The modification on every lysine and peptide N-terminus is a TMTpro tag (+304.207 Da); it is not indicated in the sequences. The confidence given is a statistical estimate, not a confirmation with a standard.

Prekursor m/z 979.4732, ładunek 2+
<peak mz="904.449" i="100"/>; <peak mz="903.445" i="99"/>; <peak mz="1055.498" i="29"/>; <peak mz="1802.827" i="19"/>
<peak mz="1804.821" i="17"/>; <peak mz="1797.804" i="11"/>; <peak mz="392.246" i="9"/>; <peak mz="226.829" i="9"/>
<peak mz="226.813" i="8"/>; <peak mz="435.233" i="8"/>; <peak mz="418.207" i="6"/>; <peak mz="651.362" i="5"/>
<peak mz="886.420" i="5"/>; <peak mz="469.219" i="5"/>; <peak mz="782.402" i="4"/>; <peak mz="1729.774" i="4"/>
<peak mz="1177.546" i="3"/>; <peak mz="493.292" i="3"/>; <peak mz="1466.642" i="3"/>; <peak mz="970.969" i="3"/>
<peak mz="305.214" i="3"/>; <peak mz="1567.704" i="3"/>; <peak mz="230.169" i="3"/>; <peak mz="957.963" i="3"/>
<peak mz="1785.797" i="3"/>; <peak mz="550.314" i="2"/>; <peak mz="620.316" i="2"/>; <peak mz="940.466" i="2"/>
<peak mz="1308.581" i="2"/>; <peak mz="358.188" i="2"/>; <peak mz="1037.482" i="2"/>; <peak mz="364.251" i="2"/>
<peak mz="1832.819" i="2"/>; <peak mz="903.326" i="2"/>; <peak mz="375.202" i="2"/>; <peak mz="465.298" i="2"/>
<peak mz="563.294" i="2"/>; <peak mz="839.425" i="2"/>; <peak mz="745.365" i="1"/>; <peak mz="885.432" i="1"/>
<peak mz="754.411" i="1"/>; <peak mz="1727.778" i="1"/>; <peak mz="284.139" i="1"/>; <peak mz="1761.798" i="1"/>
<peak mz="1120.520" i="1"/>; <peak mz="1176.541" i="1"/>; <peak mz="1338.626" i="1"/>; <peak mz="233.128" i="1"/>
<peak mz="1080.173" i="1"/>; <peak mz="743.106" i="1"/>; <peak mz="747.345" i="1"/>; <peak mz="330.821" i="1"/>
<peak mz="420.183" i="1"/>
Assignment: STGTMGTDPWGQPYR
Assignment confidence: 0.99
Mods: only the fixed ones
Formula: C79[13C]7H129N21[15N]2O27S
Monoisotopic mass: 1956.9325 Da
Mass error: -0.3 ppm
Intensity explained: 72%
Bonds covered: 11 of 14
Protein: Type II secretion system protein GspG C-terminal domain-containing protein (Bd0224, Q6MR74)
Residues: 117-131
Measured neutral mass: 1956.932 Da
Ions assigned: 435.23: y3, 563.29: y4, 620.32: y5, 903.45: y7, 1176.54: y10, 392.25: b1, 493.29: b2, 550.31: b3, 651.36: b4, 782.40: b5, 839.43: b6, 940.47: b7, 1055.50: b8, 1338.63: b10, 418.21: y3-17, 886.42: y7-17, 1037.48: b8-18, 364.25: a1, 465.30: a2, 754.41: a5, 284.14: int. PW, 469.22: int. PWGQ, 305.21: cleaved tag, 904.45: y7+i

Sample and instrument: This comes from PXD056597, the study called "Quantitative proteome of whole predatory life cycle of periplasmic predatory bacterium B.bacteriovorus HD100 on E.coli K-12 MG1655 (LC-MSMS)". The origin of the sample is Bdellovibrio bacteriovorus HD100. Sample details: strain: HD100 and K-12 MG1655; material: cell pellet; genotype: wild type; medium: Ca/HEPES buffer. The enzyme used for digestion was trypsin. The instrument used was Orbitrap Fusion Lumos.